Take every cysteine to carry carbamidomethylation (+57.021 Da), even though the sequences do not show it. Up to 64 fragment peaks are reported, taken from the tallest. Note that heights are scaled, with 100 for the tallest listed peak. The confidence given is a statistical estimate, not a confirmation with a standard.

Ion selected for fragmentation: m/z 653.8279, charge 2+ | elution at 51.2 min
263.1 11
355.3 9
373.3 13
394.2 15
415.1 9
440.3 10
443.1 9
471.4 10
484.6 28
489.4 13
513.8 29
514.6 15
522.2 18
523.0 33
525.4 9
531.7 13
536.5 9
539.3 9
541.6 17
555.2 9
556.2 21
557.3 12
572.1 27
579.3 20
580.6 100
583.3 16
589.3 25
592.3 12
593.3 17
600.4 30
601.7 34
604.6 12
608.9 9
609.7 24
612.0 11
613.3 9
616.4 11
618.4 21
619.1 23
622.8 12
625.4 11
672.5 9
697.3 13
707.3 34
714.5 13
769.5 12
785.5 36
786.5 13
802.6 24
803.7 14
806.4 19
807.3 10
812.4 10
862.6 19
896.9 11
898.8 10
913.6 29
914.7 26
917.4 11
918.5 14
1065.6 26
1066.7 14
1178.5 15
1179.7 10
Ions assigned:
mz,ion
263.1,y(2)
394.2,y(3)
522.2,y(4)
593.3,y(5)
707.3,y(6)
806.4,y(7)
1065.6,y(9)
1178.5,y(10)
373.3,b(3)
600.4,b(5)
714.5,b(6)
785.5,b(7)
913.6,b(8)
523.0,b(9)(2+)
580.6,b(10)(2+)
917.4,y(8)-NH3
355.3,b(3)-H2O
583.3,b(5)-NH3
786.5,b(7) M+1
807.3,y(7) M+1
1066.7,y(9) M+1
Possible sequences:
#1 KLMQVNAKMDE - 99%
PTMs: none | Molecular formula: C54H95N15O18S2 | Calculated mass: 1305.6421 Da | Error: -0.6 ppm | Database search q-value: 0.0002 | Protein: Switch-activating protein 1 (sap1, P40847) | Position in protein: 180-190 | Residues whose order the peaks leave open: none

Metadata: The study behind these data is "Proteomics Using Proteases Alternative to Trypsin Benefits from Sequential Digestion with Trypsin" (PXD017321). In terms of species, the sample is from Schizosaccharomyces pombe OY26. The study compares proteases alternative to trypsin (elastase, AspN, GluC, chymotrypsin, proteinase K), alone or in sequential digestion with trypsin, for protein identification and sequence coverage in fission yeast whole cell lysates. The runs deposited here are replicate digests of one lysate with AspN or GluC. The sample: strain: oy26; material: whole cell lysate; extract: in-gel digest with GluC. Protease: Glu-C. Instrument: LTQ Orbitrap Elite (fragmentation by CID). Fragment m/z values are accurate only to about 0.5.